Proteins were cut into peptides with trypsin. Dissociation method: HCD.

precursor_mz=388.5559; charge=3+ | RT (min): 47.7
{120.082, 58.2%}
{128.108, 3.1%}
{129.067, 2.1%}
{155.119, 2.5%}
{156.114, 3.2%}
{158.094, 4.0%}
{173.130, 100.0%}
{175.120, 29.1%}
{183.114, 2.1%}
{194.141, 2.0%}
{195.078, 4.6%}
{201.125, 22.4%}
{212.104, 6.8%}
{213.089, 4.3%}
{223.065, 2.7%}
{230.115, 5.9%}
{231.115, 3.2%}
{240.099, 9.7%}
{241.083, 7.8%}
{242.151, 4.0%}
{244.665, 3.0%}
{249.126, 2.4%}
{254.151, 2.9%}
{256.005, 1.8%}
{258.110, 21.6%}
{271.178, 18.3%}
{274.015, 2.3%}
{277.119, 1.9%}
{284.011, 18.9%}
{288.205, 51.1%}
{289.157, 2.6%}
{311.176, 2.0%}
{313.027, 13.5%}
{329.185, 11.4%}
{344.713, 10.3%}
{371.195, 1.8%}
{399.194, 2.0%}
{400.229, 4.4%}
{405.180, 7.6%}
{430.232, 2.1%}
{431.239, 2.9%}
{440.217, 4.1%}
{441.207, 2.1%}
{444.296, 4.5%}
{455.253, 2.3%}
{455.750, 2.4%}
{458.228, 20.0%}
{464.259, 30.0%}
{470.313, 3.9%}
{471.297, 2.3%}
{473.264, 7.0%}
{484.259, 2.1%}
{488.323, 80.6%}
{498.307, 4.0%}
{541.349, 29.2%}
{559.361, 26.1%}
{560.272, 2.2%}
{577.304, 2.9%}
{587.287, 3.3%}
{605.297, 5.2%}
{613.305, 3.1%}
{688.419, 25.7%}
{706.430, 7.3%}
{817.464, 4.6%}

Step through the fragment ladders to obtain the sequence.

The precursor's neutral mass is 1162.646 Da, given m/z 388.5559 and charge 3+.

y ions in order from the C-terminus, measured from water plus a proton (19.018):
y1 175.120: +156.102 = R
y2 288.205: +113.085 = L/I
y4 488.323: +200.118 = a gap that may be L/I + S, or T + V (this step gives no order)
y5 559.361: +71.038 = A
y6 706.430: +147.069 = F
Last y ion to MH+: 457.22 = residues not identified by this step

b fragments, read from the N-terminus, starting with one proton (1.007):
b2 201.125: +200.118 = a gap that may be L/I + S, or T + V (this step gives no order)
b3 329.185: +128.060 = Q
b4 458.228: +129.043 = E
b5 605.297: +147.069 = F

Result: <gap 200.118>QEFA<gap 200.118>LR, incomplete where a mass is shown. Read L as L or I.

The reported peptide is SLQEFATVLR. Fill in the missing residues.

SL weighs 200.116, for the gap of 200.118.
TV weighs 200.116, for the gap of 200.118.
The peptide's calculated mass is 1162.635 Da.

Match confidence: 99%
Identified fragments: F immonium at 120.082, y1-NH3 at 158.094, a2 at 173.130, y1 at 175.120, b2-H2O at 183.114, y3++ at 194.141, b2 at 201.125, internal QE-CO at 230.115, internal QE-H2O at 240.099, internal LQ at 242.151, y4++ at 244.665, internal EF-CO at 249.126, internal QE at 258.110, y2-NH3 at 271.178, internal EF at 277.119, y2 at 288.205, b3-H2O at 311.176, b3 at 329.185, y6-H2O++ at 344.713, internal LQE at 371.195, internal QEF at 405.180, a4 at 430.232, b4-H2O at 440.217, b4 at 458.228, y4-H2O at 470.313, y4-NH3 at 471.297, y8-H2O++ at 473.264, y4 at 488.323, y5-H2O at 541.349, y5 at 559.361, a5 at 577.304, b5-H2O at 587.287, b5 at 605.297, y6-H2O at 688.419, y6 at 706.430, y7-H2O at 817.464